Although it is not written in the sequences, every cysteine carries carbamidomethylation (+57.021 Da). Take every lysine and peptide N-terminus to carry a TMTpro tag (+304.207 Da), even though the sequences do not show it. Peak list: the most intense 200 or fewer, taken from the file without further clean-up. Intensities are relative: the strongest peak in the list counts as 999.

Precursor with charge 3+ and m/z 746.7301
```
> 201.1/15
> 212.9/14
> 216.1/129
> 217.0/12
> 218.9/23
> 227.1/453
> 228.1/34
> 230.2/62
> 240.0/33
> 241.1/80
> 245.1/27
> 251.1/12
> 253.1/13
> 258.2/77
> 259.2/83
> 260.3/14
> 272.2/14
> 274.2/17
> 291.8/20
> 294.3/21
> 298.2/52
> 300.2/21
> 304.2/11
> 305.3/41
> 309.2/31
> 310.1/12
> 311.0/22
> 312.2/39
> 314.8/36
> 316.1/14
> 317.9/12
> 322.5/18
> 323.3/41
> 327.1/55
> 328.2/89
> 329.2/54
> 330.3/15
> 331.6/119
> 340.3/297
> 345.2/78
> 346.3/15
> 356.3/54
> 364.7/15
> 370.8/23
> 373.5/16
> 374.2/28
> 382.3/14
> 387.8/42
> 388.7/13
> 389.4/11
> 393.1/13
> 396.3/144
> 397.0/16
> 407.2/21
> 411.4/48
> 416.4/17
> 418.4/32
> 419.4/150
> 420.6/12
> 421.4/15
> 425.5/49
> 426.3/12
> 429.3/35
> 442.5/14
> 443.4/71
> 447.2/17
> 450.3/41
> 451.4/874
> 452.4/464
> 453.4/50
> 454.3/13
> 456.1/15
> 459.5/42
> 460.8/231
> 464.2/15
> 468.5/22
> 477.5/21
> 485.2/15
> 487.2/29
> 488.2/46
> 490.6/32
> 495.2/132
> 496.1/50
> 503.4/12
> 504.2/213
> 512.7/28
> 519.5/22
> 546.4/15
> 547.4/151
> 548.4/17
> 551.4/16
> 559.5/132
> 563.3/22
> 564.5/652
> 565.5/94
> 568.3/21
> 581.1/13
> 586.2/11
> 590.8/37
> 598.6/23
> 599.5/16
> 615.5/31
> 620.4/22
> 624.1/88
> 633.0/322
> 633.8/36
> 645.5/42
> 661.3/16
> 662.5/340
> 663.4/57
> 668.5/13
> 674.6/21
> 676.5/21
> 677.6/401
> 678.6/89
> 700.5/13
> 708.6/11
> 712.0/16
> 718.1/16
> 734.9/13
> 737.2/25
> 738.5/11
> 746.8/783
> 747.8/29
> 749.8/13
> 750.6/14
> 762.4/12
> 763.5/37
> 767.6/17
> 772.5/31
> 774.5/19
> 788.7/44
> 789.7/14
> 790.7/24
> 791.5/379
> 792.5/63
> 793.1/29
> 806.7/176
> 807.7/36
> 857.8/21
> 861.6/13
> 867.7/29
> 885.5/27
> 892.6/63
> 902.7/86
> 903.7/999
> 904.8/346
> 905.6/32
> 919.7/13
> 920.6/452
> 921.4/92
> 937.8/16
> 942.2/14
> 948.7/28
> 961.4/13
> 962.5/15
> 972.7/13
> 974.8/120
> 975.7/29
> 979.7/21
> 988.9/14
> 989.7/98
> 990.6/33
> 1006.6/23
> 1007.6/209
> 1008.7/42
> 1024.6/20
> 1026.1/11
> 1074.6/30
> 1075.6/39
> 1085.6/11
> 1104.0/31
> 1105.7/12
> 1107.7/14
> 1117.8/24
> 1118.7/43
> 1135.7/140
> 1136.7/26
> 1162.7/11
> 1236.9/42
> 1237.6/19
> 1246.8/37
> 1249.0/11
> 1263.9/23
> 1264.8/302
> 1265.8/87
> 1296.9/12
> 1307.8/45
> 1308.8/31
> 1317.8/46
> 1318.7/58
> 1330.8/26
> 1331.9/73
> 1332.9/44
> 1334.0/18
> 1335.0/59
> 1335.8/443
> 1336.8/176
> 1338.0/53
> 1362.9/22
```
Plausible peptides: {"NQDEESQEAPELLK": "99%"}
PTMs: only the fixed ones
Elemental formula: C83[13C]14H158N20[15N]4O35
Theoretical neutral mass: 2237.1673 Da
Precursor mass error: +0.5 ppm
Intensity explained: 53%
Bond coverage: 13 of 13
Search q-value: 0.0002
Species: Homo sapiens
Residues whose order the peaks leave open: none
Interpreted peaks:
y1: 451.4
y2: 564.5
y3: 677.6
y4: 806.7
y5: 903.7
y6: 974.8
b1: 419.4
b2: 547.4
b3: 662.5
b4: 791.5
b5: 920.6
b5++: 460.8
b6: 1007.6
b7: 1135.7
b8: 1264.8
b8++: 633.0
b9: 1335.8
y4-H2O: 788.7
b3-NH3: 645.5
b6-H2O: 989.7
b7-H2O++: 559.5
b8-H2O++: 624.1
a2: 519.5
b1 M+1: 420.6
b2 M+1: 548.4
y2 M+1: 565.5
b3 M+1: 663.4
y3 M+1: 678.6
y4-H2O M+1: 789.7
b4 M+1: 792.5
y4 M+1: 807.7
y5 M+1: 904.8
y6 M+1: 975.7
b6 M+1: 1008.7
b7 M+1: 1136.7
b8 M+1: 1265.8
b9 M+1: 1336.8

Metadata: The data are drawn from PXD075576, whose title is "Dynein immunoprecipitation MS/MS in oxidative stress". Sample from Homo sapiens. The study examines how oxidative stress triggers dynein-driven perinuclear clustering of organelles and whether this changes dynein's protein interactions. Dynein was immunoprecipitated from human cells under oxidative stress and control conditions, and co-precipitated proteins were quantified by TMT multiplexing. Digestion of the proteins employed trypsin. Instrument: Orbitrap Eclipse; fragmentation: HCD. The fragment scans are low resolution (about ±0.5 m/z).